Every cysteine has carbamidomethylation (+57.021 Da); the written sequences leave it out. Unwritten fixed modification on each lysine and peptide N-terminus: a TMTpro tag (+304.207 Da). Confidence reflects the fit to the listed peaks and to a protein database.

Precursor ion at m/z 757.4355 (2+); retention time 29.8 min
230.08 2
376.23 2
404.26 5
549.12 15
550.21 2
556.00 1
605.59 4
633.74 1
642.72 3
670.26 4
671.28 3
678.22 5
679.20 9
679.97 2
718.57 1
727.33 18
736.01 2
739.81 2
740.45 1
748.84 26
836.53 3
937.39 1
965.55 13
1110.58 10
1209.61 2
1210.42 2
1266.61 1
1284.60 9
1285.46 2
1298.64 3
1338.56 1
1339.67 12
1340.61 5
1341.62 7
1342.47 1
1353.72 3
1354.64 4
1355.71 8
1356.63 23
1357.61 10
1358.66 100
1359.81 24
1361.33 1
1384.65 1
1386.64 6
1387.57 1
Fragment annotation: 549.12 (y4); 678.22 (y5); 1110.58 (y6); 404.26 (b1); 836.53 (b2); 965.55 (b3); 1339.67 (b6); 670.26 (b6²⁺); 376.23 (a1); 550.21 (y4+i); 1340.61 (b6+i)
Likeliest peptide: VKEMNER (95%)
Mods: only the fixed ones
Molecular formula: C52[13C]14H114N14[15N]4O19S
Mass error: -1.0 ppm
Share of listed intensity explained: 21%
Bonds covered: 4 of 6
Observed mass: 1512.856 Da
Stretches of unproven order: M4-E6

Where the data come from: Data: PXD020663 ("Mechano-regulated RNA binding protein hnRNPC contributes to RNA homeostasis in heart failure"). The sample under study is from Homo sapiens. Protease: trypsin. Note that the data were acquired on Orbitrap Fusion Lumos with CID fragmentation. Fragment masses are of low resolution, good to about 0.5 m/z.